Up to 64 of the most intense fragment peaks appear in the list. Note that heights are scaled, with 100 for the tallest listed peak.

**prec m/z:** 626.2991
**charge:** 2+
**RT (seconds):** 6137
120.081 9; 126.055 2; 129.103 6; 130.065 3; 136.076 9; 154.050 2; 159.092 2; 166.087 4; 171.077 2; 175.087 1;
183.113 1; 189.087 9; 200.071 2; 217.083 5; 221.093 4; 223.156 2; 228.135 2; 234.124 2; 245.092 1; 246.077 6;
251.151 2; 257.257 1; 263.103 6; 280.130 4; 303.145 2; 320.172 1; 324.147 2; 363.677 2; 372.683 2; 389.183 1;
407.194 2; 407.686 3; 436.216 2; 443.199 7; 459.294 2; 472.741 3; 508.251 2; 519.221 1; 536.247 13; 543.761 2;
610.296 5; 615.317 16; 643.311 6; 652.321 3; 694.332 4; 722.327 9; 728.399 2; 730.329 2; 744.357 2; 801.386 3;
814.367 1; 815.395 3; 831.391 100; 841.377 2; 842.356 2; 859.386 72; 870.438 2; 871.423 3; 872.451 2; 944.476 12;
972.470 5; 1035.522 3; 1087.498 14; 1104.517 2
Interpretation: SEYRWHINF, probability 99%
Calculated monoisotopic mass: 1250.5833 Da | Error: +0.3 ppm | Bonds covered: 7 of 8 | Taxon: Homo sapiens | Residues the ladder does not order: S1-E2
Peak assignments: y1 166.09, y2 280.13, y6 872.45, y7 1035.52, b2 217.08, b4 536.25, b5 722.33, b6 859.39, b7 972.47, b8++ 543.76, y2-NH3 263.10, b4-NH3 519.22, b6-H2O 841.38, b6-NH3 842.36, a2 189.09, a4 508.25, a5 694.33, a6 831.39, a7 944.48, internal-YRWH 643.31, imm. F 120.08, imm. Y 136.08, imm. W 159.09

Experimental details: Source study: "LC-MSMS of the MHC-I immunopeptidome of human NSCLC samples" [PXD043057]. The material is from Homo sapiens. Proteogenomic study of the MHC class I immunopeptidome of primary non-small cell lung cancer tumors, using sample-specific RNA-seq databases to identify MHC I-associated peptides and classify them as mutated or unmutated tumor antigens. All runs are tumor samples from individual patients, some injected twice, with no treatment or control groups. Sample conditions: material: lung tumor tissue; clinical group: non-small cell lung carcinoma; extract: MHC class I immunoprecipitation (W6/32), eluted peptides. The experiment did not involve protease digestion of the sample. Spectrometer: orbitrap.